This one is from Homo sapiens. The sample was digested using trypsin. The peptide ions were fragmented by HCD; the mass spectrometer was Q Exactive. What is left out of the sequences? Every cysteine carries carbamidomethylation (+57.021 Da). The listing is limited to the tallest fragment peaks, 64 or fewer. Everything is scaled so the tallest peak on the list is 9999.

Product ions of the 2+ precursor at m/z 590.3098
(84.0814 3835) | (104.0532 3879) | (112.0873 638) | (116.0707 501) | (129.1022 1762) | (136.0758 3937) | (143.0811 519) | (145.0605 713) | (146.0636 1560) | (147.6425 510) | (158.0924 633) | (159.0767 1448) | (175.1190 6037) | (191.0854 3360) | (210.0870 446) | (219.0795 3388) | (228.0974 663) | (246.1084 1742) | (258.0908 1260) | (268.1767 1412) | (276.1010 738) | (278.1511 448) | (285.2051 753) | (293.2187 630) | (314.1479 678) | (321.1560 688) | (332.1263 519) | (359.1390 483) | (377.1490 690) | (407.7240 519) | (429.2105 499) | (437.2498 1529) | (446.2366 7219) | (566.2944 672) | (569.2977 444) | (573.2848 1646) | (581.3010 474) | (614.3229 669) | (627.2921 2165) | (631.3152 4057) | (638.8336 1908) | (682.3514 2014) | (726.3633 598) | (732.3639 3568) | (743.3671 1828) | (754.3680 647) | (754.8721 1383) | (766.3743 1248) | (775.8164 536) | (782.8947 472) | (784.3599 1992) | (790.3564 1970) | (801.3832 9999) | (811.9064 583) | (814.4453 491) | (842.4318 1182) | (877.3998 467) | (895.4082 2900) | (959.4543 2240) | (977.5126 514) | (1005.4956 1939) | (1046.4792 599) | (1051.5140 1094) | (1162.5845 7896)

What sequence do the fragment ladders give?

Charge 2+ and m/z 590.3098 put the neutral mass of the precursor at 1178.605 Da.

y series read C-terminus first; origin at water plus a proton (19.018):
y1 175.1190: +156.1012 = R
y3 437.2498: +262.1308 = a mass that would fit V + Y
y4 566.2944: +129.0446 = E
y6 766.3743: +200.0799 = a mass that would fit A + E
y7 895.4082: +129.0339 = E
y8 1051.5140: +156.1058 = R
Step from the last y ion to MH+: 128.10 = K

The b-ion series, read from the N-terminus, with a start of 1.007 (one proton):
b2 285.2051: +284.1978 = a mass that would fit K + R
b? 614.3229: +329.1178 = a gap, left open
b? 743.3671: +129.0442 = E
b? 842.4318: +99.0647 = V
b? 1005.4956: +163.0638 = Y
From the last b ion to the whole peptide (MH+, less water): 156.11 = R

So far the sequence reads KRE(200.0799 Da)EVYR, with masses in place of the unread parts.

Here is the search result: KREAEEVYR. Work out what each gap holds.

AE weighs 200.080, for the gap of 200.0799.
Peptide mass: 1178.604 Da (calculated).

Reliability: near certain, 99%
Peak annotations: 84.08 -> imm K-17 | 112.09 -> imm R-17 | 136.08 -> imm Y | 158.09 -> y1-17 | 175.12 -> y1 | 268.18 -> b2-17 | 285.21 -> b2 | 321.16 -> y2-17 | 437.25 -> y3 | 566.29 -> y4 | 581.30 -> p-18^2 | 614.32 -> b5 | 743.37 -> b6 | 766.37 -> y6 | 814.45 -> a7 | 842.43 -> b7 | 877.40 -> y7-18 | 895.41 -> y7 | 1005.50 -> b8 | 1051.51 -> y8